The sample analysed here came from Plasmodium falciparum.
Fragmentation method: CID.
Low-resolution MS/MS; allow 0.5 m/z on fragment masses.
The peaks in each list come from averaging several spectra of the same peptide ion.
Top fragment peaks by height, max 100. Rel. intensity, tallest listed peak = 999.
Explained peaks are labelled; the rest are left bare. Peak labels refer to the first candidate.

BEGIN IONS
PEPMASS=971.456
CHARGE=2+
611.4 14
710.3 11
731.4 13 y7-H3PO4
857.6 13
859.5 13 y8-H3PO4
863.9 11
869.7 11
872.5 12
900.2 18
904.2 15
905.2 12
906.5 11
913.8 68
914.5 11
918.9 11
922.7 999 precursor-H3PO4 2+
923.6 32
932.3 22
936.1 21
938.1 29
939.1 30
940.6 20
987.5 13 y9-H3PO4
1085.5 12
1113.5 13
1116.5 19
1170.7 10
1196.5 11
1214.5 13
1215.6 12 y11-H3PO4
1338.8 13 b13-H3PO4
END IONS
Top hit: SVIEEAVEKQGS(ph)VTEEK - 0.65; SVIEEAVEKQGSVT(ph)EEK - 0.25